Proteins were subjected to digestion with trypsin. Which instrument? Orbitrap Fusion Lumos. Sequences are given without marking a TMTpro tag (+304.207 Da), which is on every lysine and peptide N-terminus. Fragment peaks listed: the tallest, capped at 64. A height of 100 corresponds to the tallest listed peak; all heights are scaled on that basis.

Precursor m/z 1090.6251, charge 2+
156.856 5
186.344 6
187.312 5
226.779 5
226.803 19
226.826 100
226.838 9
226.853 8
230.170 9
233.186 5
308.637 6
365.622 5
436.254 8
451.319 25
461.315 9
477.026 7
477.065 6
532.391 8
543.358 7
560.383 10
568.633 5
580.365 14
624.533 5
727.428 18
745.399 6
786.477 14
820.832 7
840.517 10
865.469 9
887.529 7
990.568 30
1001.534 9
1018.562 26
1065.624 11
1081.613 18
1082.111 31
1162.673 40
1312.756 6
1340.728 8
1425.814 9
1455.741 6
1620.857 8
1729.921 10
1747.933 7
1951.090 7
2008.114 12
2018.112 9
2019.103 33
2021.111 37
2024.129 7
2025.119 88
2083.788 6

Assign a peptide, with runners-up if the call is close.
  RVPETMPPQLFEK - 0.99

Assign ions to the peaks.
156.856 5 ?
186.344 6 ?
187.312 5 ?
226.779 5 ?
226.803 19 ?
226.826 100 ?
226.838 9 ?
226.853 8 ?
230.170 9 ?
233.186 5 ?
308.637 6 ?
365.622 5 ?
436.254 8 internal PPQL
451.319 25 y1+
461.315 9 b1+
477.026 7 ?
477.065 6 ?
532.391 8 a2+
543.358 7 b2-NH3+
560.383 10 b2+
568.633 5 ?
580.365 14 y2+
624.533 5 ?
727.428 18 y3+
745.399 6 ?
786.477 14 b4+
820.832 7 ?
840.517 10 y4+
865.469 9 b12++
887.529 7 b5+
990.568 30 a6+
1001.534 9 b6-NH3+
1018.562 26 b6+
1065.624 11 y6+
1081.613 18 prec-H2O++
1082.111 31 prec-NH3++
1162.673 40 y7+
1312.756 6 ?
1340.728 8 b9+
1425.814 9 ?
1455.741 6 ?
1620.857 8 y11+
1729.921 10 b12+
1747.933 7 ?
1951.090 7 ?
2008.114 12 ?
2018.112 9 ?
2019.103 33 ?
2021.111 37 ?
2024.129 7 ?
2025.119 88 ?
2083.788 6 ?